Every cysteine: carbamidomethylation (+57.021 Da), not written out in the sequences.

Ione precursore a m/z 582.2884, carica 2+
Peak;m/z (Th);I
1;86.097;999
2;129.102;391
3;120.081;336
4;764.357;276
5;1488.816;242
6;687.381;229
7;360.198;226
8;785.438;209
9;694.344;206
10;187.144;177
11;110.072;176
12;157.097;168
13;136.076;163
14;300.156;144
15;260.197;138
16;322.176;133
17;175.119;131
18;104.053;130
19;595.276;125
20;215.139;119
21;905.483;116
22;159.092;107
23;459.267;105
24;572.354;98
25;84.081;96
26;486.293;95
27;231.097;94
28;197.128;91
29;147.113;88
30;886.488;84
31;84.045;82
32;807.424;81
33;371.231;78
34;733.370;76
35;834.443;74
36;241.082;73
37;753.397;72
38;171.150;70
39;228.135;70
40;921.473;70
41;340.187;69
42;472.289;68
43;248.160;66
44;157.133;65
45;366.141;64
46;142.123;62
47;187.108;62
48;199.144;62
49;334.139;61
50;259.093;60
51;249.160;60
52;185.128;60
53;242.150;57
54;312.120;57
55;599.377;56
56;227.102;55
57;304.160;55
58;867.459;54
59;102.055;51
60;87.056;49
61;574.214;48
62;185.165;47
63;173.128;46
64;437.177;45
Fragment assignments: Imm-L/I at 86.097, Imm-F at 120.081, y6 at 687.381, y3 at 360.198, y1 at 175.119, y8 at 905.483, y4 at 459.267, y5 at 572.354, a2 at 231.097, Imm-E-H2O at 84.045, y7 at 834.443, b2-H2O at 241.082, AFD internal at 334.139, b2 at 259.093, b3-H2O at 312.120, a1 at 102.055, b5-H2O at 574.214
Peptide candidates:
1. EEAFDLVGQR (0.99)
PTMs: none
Molecular formula: C50H78N14O18
Error: +0.3 ppm
Intensity explained: 36%
Bond coverage: 7 of 9
Species: Nematostella vectensis
Observed mass: 1162.562 Da
Stretches of unproven order: G8-Q9

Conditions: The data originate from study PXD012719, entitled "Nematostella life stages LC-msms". organism=Nematostella vectensis. Enzymatic digestion was performed using trypsin. These spectra were measured on Q Exactive. The peak lists were processed by MaxQuant, which moves fragments of known charge to their 1+ m/z.